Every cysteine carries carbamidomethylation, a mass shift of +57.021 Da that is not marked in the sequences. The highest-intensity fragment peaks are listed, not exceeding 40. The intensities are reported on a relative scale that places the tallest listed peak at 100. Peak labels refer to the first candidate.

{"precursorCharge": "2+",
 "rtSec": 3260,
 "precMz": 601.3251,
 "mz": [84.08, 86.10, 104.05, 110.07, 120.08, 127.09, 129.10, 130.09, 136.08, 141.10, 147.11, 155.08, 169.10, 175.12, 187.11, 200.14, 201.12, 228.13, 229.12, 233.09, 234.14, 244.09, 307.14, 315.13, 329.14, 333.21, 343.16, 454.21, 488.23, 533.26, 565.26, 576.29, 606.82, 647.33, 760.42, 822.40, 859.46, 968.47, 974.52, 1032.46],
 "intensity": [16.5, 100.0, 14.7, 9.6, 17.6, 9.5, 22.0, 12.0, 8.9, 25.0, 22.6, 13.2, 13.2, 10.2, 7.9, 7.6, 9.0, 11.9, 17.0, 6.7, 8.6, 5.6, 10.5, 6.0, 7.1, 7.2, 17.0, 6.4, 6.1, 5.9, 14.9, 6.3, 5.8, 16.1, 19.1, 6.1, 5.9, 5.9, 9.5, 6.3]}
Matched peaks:
86.10	L/I immonium
147.11	y1
129.10	y1-H2O
760.42	y7
229.12	ID internal
343.16	b4
84.08	K-NH3 immonium
647.33	y6
169.10	VS-H2O internal
130.09	y1-NH3
228.13	b3
974.52	y9
201.12	ID-CO internal
234.14	y2
187.11	VS internal
200.14	a3
333.21	y3
576.29	y5
315.13	ANE internal
244.09	NE internal
Candidate: GGIDVLANEVSK
Confidence: very high, 99%
Alternative assignments: none
Molecular formula: C51H88N14O19
Theoretical neutral mass: 1200.6350 Da
Matched intensity: 63%
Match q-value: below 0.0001
From protein: Heat shock protein 70 (PANT1444_LOCUS20574, A0A7S0NFU7)
Position in protein: 21-32
Residues the ladder does not order: G1-I3, N8-E9

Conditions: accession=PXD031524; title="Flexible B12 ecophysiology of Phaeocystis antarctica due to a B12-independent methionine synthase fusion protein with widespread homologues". Organism: Phaeocystis antarctica. The protease here was trypsin. Tandem mass spectra were obtained on Q Exactive.